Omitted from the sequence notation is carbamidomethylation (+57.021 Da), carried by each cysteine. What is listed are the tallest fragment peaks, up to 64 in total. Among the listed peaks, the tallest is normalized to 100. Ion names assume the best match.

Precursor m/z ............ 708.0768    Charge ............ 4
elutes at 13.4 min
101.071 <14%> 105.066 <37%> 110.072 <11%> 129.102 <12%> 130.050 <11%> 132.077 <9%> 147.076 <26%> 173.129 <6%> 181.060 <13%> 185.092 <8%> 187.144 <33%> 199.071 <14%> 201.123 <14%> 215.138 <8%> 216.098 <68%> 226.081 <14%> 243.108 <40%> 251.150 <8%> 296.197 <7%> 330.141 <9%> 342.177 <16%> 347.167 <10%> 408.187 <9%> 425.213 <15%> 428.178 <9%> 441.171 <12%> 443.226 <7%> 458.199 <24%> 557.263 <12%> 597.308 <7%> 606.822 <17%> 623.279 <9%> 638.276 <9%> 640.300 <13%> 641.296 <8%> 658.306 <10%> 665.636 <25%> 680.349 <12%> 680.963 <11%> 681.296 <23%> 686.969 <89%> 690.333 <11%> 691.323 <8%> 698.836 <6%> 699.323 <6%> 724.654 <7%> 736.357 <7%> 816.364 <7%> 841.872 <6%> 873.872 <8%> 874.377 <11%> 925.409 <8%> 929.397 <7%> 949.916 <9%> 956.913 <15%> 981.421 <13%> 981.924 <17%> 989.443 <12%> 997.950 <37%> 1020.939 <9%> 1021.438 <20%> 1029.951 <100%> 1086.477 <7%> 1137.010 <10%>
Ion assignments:
147.08: y1
816.36: y13^2+
873.87: y14^2+
981.42: y16^2+
1029.95: y17^2+
686.97: y17^3+
1086.48: y18^2+
724.65: y18^3+
1137.01: y19^2+
216.10: b2
330.14: b3
458.20: b4
557.26: b5
658.31: b6
130.05: y1-17
841.87: y14-64^2+
929.40: y15-17^2+
997.95: y17-64^2+
1020.94: y17-18^2+
1021.44: y17-17^2+
199.07: b2-17
441.17: b4-17
640.30: b6-18
641.30: b6-17
173.13: int. VT-28
185.09: int. PS
187.14: int. TI-28
201.12: int. VT
215.14: int. TI
243.11: int. QN
342.18: int. NQV
428.18: int. PSQD
443.23: int. NQVT
101.07: immonium Q
110.07: immonium H
874.38: y14^2+ isotope
981.92: y16^2+ isotope
Ranking:
1. SQNQVTIPSQDQEHGHKENKM(ox)SYQ (prob. 0.90)
Modifications: oxidation on M21; Error: -0.1 ppm; Organism: Homo sapiens; Precursor neutral mass: 2828.278 Da; Residues the ladder does not order: S1-Q2, S9-Q10, Q12-Y23

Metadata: Derived from Homo sapiens. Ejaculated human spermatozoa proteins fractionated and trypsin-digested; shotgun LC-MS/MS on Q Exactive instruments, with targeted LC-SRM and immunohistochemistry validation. Sample details: material: ejaculated spermatozoa. Fragmented using HCD.